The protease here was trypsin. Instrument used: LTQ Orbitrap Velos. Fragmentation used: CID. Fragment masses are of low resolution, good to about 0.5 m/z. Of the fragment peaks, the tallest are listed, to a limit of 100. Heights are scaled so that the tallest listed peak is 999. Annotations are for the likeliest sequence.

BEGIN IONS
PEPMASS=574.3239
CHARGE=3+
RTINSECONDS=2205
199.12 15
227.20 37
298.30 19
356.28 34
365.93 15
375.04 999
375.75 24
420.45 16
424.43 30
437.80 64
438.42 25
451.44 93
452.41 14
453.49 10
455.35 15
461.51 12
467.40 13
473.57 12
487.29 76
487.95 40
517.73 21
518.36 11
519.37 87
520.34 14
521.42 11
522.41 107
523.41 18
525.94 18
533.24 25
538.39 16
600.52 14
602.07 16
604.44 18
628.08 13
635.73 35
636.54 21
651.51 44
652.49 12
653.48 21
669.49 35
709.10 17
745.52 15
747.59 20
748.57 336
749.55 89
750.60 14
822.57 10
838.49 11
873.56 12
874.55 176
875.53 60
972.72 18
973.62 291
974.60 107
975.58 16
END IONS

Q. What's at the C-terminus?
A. That is lysine (K).

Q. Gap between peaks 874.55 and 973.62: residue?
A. A residue mass of 99.07, that of valine (V), matches the observed gap of 99.07.

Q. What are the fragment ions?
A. 451.44 is y1 +K[iTRAQ8plex]; 522.41 is y2 +A; 748.57 is y4 +PE; 375.04 is y4(2+); 424.43 is y5(2+) +V; 519.37 is b2 +[iTRAQ8plex]-DV; 874.55 is b5 +PEE; 437.80 is b5(2+); 973.62 is b6 +V; 487.29 is b6(2+); 452.41 is y1+i; 520.34 is b2+i; 523.41 is y2+i; 749.55 is y4+i; 875.53 is b5+i; 974.60 is b6+i

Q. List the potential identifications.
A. [iTRAQ8plex]-DVPEEVPEAK[iTRAQ8plex] (prob. 0.99)

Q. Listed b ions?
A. b2, b5 and b6.

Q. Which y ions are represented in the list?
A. y1, y2, y4 and y5.